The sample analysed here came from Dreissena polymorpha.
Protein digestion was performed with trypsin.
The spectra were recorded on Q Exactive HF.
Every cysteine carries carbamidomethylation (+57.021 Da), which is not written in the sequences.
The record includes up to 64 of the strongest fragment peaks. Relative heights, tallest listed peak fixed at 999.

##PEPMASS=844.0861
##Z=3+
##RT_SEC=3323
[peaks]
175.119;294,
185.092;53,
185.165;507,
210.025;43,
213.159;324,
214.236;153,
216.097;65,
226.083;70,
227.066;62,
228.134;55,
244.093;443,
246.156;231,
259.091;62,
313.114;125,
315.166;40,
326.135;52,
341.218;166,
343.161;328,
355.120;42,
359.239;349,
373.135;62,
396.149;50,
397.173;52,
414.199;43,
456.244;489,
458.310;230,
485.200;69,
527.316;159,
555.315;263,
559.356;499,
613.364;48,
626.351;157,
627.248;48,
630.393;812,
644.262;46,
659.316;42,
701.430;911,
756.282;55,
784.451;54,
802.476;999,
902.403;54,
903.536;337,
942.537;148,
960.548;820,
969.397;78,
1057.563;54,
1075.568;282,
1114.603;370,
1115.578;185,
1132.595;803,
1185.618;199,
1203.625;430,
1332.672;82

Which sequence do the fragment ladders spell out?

Given a precursor m/z of 844.0861 and a charge of 3+, the neutral mass equals 2529.236 Da.

Take water plus a proton (19.018) as the start and read the y series from the C-terminus:
y1 175.119: +156.101 = R
y2 246.156: +71.037 = A
y3 359.239: +113.083 = L/I
y4 458.310: +99.071 = V
y5 559.356: +101.046 = T
y6 630.393: +71.037 = A
y7 701.430: +71.037 = A
y8 802.476: +101.046 = T
y10 960.548: +158.072 = a gap that may be A + S, or G + T (this step gives no order)
y11 1075.568: +115.020 = D
y12 1132.595: +57.027 = G
y13 1203.625: +71.030 = A
y14 1332.672: +129.047 = E
From the end of the y ladder to the whole peptide (MH+): 1197.57 = an unread stretch

The b-ion series, read from the N-terminus, with a start of 1.007 (one proton):
b2 213.159: +212.152 = a gap that may be L/I + V (this step gives no order)
b3 341.218: +128.059 = Q
b4 456.244: +115.026 = D
b5 555.315: +99.071 = V
b6 626.351: +71.036 = A

Between the cleavages of b 626.351 and y 1332.672, by the precursor mass: 572.23 = an unread stretch

Partial sequence: [212.152 Da]QDVA[572.23 Da]EAGD[158.072 Da]TAATVLAR. Each L may be isoleucine.

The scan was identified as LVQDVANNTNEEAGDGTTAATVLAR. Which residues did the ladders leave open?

212.152 Da is LV, whose residues add up to 212.152.
572.23 Da is NNTNE, whose residues add up to 572.219.
158.072 Da is GT, whose residues add up to 158.069.
The whole peptide comes to 2529.231 Da, against 2529.236 measured.

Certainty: almost certain, 99%
Peaks accounted for:
- y1, 175.119
- y2, 246.156
- y3, 359.239
- y4, 458.310
- y5, 559.356
- y6, 630.393
- y7, 701.430
- y8, 802.476
- y10, 960.548
- y11, 1075.568
- y12, 1132.595
- y13, 1203.625
- y14, 1332.672
- b2, 213.159
- b3, 341.218
- b4, 456.244
- b5, 555.315
- b6, 626.351
- y6-17, 613.364
- y10-18, 942.537
- y11-18, 1057.563
- y12-17, 1115.578
- y13-18, 1185.618
- a2, 185.165
- a5, 527.316
- int NT, 216.097
- int VQ, 228.134
- int QD, 244.093
- int EE, 259.091
- int VQD, 343.161
- int NEE, 373.135
- int QDVA, 414.199